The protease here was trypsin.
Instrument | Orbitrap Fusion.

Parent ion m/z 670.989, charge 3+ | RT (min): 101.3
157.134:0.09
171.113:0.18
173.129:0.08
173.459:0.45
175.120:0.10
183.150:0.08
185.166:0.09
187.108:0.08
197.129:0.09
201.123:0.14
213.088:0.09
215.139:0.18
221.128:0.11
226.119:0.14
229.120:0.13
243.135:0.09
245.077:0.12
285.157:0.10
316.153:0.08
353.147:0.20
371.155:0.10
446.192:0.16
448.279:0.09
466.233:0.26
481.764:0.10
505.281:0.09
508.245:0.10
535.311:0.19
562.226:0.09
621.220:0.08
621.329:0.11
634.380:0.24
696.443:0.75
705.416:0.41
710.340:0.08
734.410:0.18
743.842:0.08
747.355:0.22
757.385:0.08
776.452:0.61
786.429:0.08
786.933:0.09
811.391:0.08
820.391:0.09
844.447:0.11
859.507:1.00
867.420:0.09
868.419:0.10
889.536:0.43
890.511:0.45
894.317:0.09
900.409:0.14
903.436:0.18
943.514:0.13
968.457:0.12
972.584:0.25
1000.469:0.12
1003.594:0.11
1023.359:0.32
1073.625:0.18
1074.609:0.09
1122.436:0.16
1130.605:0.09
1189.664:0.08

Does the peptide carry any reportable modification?
Yes; oxidation on M1.

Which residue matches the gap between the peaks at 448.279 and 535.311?
The gap comes to 87.032. The residue that fits is serine (S), residue mass 87.032.

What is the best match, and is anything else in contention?
M(+15.99)ESEQSADEVLAAVSTSLK
Certainty: confident, 99%
Could also be: none close

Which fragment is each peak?
213.088: b2-CH4SO, 448.279: y4, 535.311: y5, 621.220: b5, 634.380: y6, 705.416: y7, 776.452: y8, 889.536: y9, 894.317: b8, 1023.359: b9, 1122.436: b10

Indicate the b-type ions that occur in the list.
b5, b8, b9 and b10.

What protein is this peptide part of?
Ectonucleoside triphosphate diphosphohydrolase 1 (Entpd1, P55772), residues 139 to 157.